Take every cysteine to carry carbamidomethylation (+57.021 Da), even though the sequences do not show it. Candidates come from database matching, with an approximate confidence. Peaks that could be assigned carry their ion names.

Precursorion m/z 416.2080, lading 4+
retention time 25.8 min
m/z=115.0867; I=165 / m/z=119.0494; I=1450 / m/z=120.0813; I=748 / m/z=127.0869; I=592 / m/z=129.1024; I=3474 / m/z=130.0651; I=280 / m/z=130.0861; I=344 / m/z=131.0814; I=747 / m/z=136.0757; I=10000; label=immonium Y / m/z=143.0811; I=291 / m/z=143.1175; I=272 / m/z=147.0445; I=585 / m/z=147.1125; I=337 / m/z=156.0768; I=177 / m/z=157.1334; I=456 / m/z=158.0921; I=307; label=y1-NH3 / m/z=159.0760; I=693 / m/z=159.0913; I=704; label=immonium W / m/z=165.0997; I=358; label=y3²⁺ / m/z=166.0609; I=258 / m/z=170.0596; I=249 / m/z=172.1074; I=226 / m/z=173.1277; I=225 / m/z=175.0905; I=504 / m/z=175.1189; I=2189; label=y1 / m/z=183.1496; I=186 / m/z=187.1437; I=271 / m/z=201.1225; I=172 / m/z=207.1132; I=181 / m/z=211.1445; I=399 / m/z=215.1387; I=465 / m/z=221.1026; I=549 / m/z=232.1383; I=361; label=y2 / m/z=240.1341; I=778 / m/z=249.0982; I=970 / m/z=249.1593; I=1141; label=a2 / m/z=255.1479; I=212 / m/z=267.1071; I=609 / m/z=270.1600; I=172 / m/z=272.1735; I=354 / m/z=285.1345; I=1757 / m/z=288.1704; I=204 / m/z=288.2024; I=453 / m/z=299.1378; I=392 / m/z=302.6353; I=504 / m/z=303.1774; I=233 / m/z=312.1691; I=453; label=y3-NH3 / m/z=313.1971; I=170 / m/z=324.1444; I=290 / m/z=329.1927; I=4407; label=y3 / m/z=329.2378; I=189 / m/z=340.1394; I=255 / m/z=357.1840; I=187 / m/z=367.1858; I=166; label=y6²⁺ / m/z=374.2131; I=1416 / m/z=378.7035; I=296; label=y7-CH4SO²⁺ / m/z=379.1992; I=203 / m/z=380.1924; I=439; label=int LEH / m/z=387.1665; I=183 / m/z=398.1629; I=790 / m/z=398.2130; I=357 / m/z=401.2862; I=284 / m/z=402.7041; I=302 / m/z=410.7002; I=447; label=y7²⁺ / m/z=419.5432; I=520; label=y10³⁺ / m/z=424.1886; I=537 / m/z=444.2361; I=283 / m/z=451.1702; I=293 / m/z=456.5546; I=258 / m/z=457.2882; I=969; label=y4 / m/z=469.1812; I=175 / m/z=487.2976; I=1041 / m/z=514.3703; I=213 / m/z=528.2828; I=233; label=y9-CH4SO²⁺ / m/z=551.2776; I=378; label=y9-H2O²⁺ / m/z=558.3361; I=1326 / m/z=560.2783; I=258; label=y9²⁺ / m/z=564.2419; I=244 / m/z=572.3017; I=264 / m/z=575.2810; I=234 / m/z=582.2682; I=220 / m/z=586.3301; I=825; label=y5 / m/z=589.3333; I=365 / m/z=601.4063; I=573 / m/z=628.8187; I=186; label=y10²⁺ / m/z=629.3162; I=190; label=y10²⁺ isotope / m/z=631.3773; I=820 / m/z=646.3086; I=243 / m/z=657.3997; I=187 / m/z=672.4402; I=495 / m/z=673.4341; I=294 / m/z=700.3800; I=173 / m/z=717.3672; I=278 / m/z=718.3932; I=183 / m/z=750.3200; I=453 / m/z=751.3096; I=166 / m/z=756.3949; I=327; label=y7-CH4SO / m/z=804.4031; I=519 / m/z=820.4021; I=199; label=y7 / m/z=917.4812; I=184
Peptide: YLEHWLSM[Oxidation]EKPGR, probability 0.95
Mods: oxidation on M8
Calculated mass: 1660.8032 Da
Mass error: -0.2 ppm
Intensity explained: 42%
Residues the ladder does not order: Y1-E3, W5-L6

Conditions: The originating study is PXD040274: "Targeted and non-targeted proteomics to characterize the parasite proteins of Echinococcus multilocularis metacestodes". The sample originates from Echinococcus multilocularis. Conditions of this sample: material: metacestode vesicle tissue; method: nanoLC C18, Q Exactive, data-dependent label-free. Protease: trypsin. Acquired with HCD fragmentation.